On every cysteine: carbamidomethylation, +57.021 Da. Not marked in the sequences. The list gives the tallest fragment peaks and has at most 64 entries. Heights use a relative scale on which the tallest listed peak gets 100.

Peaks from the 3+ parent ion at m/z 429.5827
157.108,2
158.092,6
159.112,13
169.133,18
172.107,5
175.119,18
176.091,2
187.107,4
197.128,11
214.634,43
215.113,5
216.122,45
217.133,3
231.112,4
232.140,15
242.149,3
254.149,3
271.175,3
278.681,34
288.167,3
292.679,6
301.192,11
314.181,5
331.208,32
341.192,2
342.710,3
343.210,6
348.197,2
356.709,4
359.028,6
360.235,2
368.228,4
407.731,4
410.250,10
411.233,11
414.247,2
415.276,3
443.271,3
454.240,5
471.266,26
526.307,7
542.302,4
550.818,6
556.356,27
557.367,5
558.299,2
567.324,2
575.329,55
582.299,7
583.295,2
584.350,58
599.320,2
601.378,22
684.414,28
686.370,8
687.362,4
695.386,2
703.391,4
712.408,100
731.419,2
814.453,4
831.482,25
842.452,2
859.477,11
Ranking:
- SVRAGLQFPVGR (99%)
Modified residues: none | Formula: C57H95N19O15 | Calculated monoisotopic mass: 1285.7255 Da | Precursor mass error: +0.6 ppm | Share of listed intensity explained: 76% | Bond coverage: 10 of 11 | Precursor neutral mass: 1285.726 Da
Marked peaks: y1 at 175.119 | y2 at 232.140 | y3 at 331.208 | y4 2+ at 214.634 | y5 at 575.329 | y5 2+ at 288.167 | y6 at 703.391 | y10 2+ at 550.818 | b2 at 187.107 | b3 at 343.210 | b3 2+ at 172.107 | b4 at 414.247 | b5 at 471.266 | b6 at 584.350 | b6 2+ at 292.679 | b7 at 712.408 | b7 2+ at 356.709 | b8 at 859.477 | y1-H2O at 157.108 | y1-NH3 at 158.092 | y2-NH3 at 215.113 | y3-NH3 at 314.181 | y4-H2O at 410.250 | y4-NH3 at 411.233 | y5-NH3 at 558.299 | y10-NH3 2+ at 542.302 | b5-NH3 at 454.240 | b6-NH3 at 567.324 | b7-NH3 at 695.386 | b7-NH3 2+ at 348.197 | b8-NH3 at 842.452 | a2 at 159.112 | a5 at 443.271 | a6 at 556.356 | a7 at 684.414 | a8 at 831.482 | int PV-CO at 169.133 | int PV at 197.128 | int LQ at 242.149 | int PVG at 254.149

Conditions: Origin (species): Nicotiana benthamiana. Sample conditions: material: leaf; treatment: vehicle (DMSO). Digestion protease: trypsin. Instrument: Q Exactive (fragmentation by HCD).